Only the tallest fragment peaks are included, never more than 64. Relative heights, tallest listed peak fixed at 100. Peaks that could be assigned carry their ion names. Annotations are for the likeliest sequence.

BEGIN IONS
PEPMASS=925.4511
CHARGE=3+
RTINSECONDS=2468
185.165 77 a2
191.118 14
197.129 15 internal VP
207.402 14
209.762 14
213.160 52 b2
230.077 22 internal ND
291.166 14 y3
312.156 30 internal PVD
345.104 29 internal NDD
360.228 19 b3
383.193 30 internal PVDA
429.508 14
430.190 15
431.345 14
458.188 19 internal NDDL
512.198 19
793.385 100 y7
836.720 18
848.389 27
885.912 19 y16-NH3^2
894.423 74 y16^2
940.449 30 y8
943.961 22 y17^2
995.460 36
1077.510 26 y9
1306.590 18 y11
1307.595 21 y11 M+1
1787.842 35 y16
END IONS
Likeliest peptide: LVFANDDLVPVDAVNDHFPYNQGSK (high)
Calculated monoisotopic mass: 2773.3348 Da; Precursor mass error: -1.2 ppm; Intensity explained: 78%; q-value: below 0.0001; Protein match: YD repeat protein (Fjoh_0606, A5FMC0); Location: 2299-2323; Taxon: Flavobacterium johnsoniae; Observed mass: 2773.331 Da

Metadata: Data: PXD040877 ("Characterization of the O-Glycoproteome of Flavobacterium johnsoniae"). The sample analysed here came from Flavobacterium johnsoniae UW101. Sample details: strain: UW101; extract: SDS-PAGE gel bands, trypsin digest. Cleaved with trypsin. Mass spectrometer: Orbitrap Fusion Lumos.